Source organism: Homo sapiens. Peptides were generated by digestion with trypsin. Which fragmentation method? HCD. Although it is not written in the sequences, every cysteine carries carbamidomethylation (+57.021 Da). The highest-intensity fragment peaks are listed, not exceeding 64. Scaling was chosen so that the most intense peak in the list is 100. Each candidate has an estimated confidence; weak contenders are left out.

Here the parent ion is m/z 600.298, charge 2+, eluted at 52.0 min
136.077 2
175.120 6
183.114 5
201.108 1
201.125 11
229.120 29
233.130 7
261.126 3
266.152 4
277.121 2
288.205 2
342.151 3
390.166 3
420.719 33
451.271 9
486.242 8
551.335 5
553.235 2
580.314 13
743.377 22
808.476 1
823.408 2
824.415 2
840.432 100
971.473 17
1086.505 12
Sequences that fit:
#1 LDMPYEYLR: near certain, 99%
Mods: none
Chemical formula: C55H82N12O16S
Intensity explained: 94%
Protein match: Polyunsaturated fatty acid lipoxygenase ALOX15 (ALOX15, P16050)
Protein's organism: Homo sapiens
Assigned peaks:
175.120: y1 +R
288.205: y2 +L
451.271: y3 +Y
580.314: y4 +E
743.377: y5 +Y
840.432: y6 +P
420.719: y6^2+
971.473: y7 +M
486.242: y7^2+
1086.505: y8 +D
229.120: b2 +LD
823.408: y6-NH3
342.151: b3-H2O
201.125: a2
233.130: int(PY-CO)
261.126: int(PY)
390.166: int(PYE)
553.235: int(PYEY)
136.077: Y immonium
824.415: y6-NH3 M+1